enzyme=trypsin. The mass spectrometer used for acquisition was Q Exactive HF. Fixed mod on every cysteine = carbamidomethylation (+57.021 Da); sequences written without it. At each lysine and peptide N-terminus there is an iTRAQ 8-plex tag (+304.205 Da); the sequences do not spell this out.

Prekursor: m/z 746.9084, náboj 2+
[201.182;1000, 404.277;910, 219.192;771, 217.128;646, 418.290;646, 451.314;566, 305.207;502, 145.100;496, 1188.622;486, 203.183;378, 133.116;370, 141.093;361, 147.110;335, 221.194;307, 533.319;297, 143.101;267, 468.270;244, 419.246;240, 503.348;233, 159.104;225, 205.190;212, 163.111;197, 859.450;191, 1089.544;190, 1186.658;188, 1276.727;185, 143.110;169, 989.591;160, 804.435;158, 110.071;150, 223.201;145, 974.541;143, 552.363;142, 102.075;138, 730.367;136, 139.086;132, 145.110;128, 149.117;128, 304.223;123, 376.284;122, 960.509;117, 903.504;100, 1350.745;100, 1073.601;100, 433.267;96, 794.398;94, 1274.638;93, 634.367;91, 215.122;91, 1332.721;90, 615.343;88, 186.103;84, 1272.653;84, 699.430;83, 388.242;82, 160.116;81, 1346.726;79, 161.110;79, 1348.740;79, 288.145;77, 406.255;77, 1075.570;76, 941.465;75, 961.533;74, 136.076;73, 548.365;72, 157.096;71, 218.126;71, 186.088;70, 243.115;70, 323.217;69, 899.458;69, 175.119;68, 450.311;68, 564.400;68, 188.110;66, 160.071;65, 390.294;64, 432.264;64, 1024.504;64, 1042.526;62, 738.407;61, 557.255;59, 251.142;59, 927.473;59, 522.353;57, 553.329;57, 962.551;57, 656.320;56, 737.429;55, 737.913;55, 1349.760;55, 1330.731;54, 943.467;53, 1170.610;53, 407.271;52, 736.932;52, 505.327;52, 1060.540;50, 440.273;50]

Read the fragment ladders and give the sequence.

At charge 2+, a precursor m/z of 746.9084 gives a neutral mass of 1491.802 Da.

y series, C-terminal end first, starting from the mass of water plus a proton (19.018):
y1 451.314: +432.296 = K(+304.21)
y2 552.363: +101.049 = T
y3 699.430: +147.067 = F
y4 859.450: +160.020 = C(+57.02)
y5 960.509: +101.059 = T
y6 1089.544: +129.035 = E
Step from the final y ion to the whole peptide (MH+): 403.27 = V with the terminal +304.21

From a start of one proton (1.007), the b ions read from the N-terminal end:
b1 404.277: +403.270 = V with the terminal +304.21
b2 533.319: +129.042 = E
b3 634.367: +101.048 = T
b4 794.398: +160.031 = C(+57.02)
b5 941.465: +147.067 = F
b6 1042.526: +101.061 = T
(MH+ - H2O) less the final b ion: 432.27 = K(+304.21)

The matching peptide is VETCFTK; 1491.822 Da is its calculated mass.

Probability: 0.90
Peak annotations: 451.314 y1 +K, 552.363 y2 +T, 699.430 y3 +F, 859.450 y4 +C, 960.509 y5 +T, 1089.544 y6 +E, 404.277 b1 +V, 533.319 b2 +E, 634.367 b3 +T, 794.398 b4 +C, 941.465 b5 +F, 1042.526 b6 +T, 943.467 y5-NH3, 1024.504 b6-H2O, 376.284 a1, 505.327 a2, 737.913 precursor-H2O²⁺, 738.407 precursor-NH3²⁺